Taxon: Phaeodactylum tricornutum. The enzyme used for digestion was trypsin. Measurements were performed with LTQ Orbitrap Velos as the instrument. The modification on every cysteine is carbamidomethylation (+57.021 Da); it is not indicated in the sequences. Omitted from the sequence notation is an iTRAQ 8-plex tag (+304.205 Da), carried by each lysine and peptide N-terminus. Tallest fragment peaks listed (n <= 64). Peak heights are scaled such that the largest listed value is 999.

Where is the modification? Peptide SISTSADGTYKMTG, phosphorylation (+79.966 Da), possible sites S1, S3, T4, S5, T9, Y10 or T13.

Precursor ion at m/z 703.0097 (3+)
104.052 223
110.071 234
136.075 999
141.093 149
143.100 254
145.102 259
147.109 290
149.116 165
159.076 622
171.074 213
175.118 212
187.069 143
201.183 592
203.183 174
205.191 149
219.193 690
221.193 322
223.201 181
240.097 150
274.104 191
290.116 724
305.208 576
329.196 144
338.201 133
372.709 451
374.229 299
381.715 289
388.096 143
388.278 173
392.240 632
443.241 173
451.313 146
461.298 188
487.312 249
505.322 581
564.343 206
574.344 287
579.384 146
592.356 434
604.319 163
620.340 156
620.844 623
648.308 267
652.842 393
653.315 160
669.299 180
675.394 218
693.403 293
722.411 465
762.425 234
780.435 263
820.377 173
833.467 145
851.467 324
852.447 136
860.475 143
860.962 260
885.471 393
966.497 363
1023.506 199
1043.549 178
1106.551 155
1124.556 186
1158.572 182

The peptide is SISTSADGTYKMT[+79.9663]G, with the modification on T13. What is seen for y3 at 388.096, y4 at 820.377 and b11++ at 860.475 fits T13 and does not fit Y10. The site that agrees with y3 at 388.096, y4 at 820.377 and b9 at 1124.556 is T13 and not T9. Modification at T13 explains b5 at 780.435, b7 at 966.497 and b8 at 1023.506; modification at S5 does not.

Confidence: 99%
Peak assignments: 388.096 is y3, 820.377 is y4, 392.240 is b1, 505.322 is b2, 592.356 is b3, 693.403 is b4, 780.435 is b5, 851.467 is b6, 966.497 is b7, 1023.506 is b8, 1124.556 is b9, 860.475 is b11++, 159.076 is y2-H3PO4, 290.116 is y3-H3PO4, 722.411 is y4-H3PO4, 885.471 is y5-H3PO4, 443.241 is y5-H3PO4++, 1043.549 is y7-H3PO4, 1158.572 is y8-H3PO4, 487.312 is b2-H2O, 574.344 is b3-H2O, 675.394 is b4-H2O, 762.425 is b5-H2O, 833.467 is b6-H2O, 1106.551 is b9-H2O, 187.069 is AD internal, 564.343 is KM internal, 104.052 is immonium M, 136.075 is immonium Y, 305.208 is intact tag